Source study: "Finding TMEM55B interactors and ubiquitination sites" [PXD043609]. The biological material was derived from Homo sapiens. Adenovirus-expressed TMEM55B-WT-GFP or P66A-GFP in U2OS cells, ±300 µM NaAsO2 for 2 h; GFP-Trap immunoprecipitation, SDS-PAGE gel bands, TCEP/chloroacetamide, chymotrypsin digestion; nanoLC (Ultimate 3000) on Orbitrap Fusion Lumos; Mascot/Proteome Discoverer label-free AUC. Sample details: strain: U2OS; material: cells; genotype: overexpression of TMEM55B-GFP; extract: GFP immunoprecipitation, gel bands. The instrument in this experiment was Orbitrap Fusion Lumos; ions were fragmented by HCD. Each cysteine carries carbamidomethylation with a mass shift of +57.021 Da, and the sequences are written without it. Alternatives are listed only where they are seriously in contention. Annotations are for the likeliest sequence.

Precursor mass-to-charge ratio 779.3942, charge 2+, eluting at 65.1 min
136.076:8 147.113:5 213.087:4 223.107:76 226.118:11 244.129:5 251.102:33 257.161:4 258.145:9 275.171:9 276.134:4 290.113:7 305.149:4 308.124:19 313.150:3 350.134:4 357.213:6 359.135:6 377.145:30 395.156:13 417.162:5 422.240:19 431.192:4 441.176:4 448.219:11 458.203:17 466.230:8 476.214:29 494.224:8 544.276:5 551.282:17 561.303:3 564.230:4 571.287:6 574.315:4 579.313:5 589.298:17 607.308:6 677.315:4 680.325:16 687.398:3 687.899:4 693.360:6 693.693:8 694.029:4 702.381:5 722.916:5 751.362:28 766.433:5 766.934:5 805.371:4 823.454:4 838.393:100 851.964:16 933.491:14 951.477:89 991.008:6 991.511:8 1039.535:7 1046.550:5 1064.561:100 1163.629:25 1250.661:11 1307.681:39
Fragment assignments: 147.113 y1 +K, 275.171 y2 +Q, 422.240 y3 +F, 551.282 y4 +E, 680.325 y5 +E, 751.362 y6 +A, 838.393 y7 +S, 951.477 y8 +L, 1064.561 y9 +L, 1163.629 y10 +V, 1250.661 y11 +S, 1307.681 y12 +G, 251.102 b2 +SY, 308.124 b3 +G, 395.156 b4 +S, 494.224 b5 +V, 607.308 b6 +L, 257.161 y2-H2O, 258.145 y2-NH3, 1046.550 y9-H2O, 290.113 b3-H2O, 377.145 b4-H2O, 476.214 b5-H2O, 589.298 b6-H2O, 702.381 b7-H2O, 223.107 a2, 466.230 a5, 579.313 a6, 226.118 int. GSV-H2O, 244.129 int. GSV, 276.134 int. FQ, 357.213 int. GSVL, 417.162 int. SAEE, 136.076 immonium Y
Candidate: SYGSVLLSAEEFQK (0.99)
Formula: C70H108N16O24 | Mass error: +1.0 ppm | Explained intensity: 81% | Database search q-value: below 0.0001 | Species: Homo sapiens | Observed mass: 1556.774 Da | Residues whose order the peaks leave open: S1-Y2